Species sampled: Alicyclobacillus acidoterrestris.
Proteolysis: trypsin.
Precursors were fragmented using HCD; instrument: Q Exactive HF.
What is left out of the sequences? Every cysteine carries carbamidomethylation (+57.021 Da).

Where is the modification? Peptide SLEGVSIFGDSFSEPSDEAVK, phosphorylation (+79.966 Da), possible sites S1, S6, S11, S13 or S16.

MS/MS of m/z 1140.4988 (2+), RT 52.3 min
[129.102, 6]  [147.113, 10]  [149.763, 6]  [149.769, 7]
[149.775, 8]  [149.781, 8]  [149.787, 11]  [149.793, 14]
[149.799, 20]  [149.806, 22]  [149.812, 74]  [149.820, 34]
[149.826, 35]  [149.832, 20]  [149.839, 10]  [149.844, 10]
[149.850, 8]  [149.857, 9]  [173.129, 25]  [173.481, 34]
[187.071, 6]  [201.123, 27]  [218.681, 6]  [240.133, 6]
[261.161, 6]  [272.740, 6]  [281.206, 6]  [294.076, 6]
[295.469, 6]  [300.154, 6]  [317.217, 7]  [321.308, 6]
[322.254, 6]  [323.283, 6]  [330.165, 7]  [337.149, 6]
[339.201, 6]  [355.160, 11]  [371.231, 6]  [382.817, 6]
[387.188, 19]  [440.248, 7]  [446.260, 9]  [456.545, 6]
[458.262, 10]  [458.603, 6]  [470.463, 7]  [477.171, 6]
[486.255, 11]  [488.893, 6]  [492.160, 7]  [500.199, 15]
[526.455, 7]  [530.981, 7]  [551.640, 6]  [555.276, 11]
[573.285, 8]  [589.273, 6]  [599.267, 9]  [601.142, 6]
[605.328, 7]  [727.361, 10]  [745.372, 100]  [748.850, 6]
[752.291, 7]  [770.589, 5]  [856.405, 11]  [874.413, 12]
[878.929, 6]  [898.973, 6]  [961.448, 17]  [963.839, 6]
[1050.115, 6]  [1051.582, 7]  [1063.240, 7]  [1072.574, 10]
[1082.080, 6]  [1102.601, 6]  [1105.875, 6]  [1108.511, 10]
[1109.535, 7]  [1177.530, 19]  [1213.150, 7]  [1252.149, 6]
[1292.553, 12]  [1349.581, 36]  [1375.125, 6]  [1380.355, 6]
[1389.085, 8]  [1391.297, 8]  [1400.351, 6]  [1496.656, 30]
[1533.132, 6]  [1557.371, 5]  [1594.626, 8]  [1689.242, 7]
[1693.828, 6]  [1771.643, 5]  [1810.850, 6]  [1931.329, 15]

y9 at 961.448 and y10 at 1108.511: consistent with S11, not with S13. b6 at 573.285 and y14 at 1594.626 will fit S11 but will not fit S6. The ions y7 at 745.372, y8 at 874.413 and y9 at 961.448 fit S11 and not S16. S11 carries the modification: SLEGVSIFGDS[+79.9663]FSEPSDEAVK.

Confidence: 0.99
Ion assignments:
745.372: y7
1349.581: y13-H3PO4
1496.656: y14-H3PO4
201.123: b2
173.129: a2
1177.530: y11-H3PO4
387.188: b4
961.448: y9
500.199: internal-PSDEA
874.413: y8
1292.553: y12-H3PO4
856.405: y8-H2O
486.255: b5
555.276: b6-H2O
458.262: a5
1108.511: y10
147.113: y1
727.361: y7-H2O
599.267: internal-PSDEAV
446.260: y4
573.285: b6
1594.626: y14
330.165: b3
317.217: y3
129.102: y1-H2O
589.273: y11-H3PO4^2
300.154: internal-LEG